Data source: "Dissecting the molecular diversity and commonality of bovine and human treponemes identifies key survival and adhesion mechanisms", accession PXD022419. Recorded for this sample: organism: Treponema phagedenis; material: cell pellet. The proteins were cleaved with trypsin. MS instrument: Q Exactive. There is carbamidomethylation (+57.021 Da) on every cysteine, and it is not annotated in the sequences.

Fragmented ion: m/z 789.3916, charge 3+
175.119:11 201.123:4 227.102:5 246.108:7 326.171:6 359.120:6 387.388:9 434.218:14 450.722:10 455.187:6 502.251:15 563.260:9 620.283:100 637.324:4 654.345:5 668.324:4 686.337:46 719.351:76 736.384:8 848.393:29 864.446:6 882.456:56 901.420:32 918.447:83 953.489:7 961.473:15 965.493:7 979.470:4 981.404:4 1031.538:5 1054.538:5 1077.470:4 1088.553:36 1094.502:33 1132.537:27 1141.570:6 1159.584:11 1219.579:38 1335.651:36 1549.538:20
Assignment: IKTTYENEDIAGIQAVGEQMR
Estimated probability: 99%
Next best: n/a
Monoisotopic mass: 2365.1584 Da; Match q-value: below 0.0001; Neutral mass: 2365.153 Da; Stretches of unproven order: I1-E6, N7-E8, Q14-A15, Q19-M20
Annotation: 175.119 y1 | 359.120 int(NED) | 434.218 y3 | 450.722 y8-H2O 2+ | 563.260 y4 | 620.283 y5 | 668.324 b12 2+ | 719.351 y6 | 736.384 b6 | 901.420 y8-NH3 | 918.447 y8 | 979.470 b8 | 1031.538 y9 | 1077.470 b9-NH3 | 1088.553 y10 | 1094.502 b9 | 1141.570 y11-H2O | 1159.584 y11 | 1335.651 b12